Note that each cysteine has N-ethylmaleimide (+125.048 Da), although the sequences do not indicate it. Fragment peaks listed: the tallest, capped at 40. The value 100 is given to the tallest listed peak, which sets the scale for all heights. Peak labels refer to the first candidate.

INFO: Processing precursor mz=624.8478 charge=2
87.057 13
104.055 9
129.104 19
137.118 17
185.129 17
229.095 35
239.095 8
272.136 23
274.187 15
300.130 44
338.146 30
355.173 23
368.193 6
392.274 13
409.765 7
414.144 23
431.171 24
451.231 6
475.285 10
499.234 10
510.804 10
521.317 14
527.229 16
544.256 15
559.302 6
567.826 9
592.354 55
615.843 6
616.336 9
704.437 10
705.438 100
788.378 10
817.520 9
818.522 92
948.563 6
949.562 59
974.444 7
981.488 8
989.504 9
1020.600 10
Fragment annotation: 185.13 y1 | 392.27 y3 | 521.32 y4 | 592.35 y5 | 705.44 y6 | 818.52 y7 | 409.77 y7(2+) | 949.56 y8 | 475.29 y8(2+) | 1020.60 y9 | 510.80 y9(2+) | 567.83 y10(2+) | 229.10 b3 | 300.13 b4 | 431.17 b5 | 544.26 b6 | 414.14 b5-17 | 527.23 b6-17 | 87.06 a2 | 272.14 a4 | 615.84 p-18(2+) | 616.34 p-17(2+) | 104.06 imm M
Candidate: GGNAMIIAEAK[+8.0142]R[+10.0083] 99%
Chemical formula: C39[13C]12H91N11[15N]6O16S
Monoisotopic mass: 1247.6775 Da
Bonds covered: 9 of 11
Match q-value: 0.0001
Observed mass: 1247.681 Da
Residues the ladder does not order: A10-K11

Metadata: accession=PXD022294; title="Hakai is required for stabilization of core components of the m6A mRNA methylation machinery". The sample derives from Drosophila melanogaster. Sample details: strain: S2R+; material: cells; silac mix: Hakai knockdown (heavy) vs lacZ control knockdown (light), forward. Enzyme: trypsin. Acquired on Q Exactive Plus with HCD.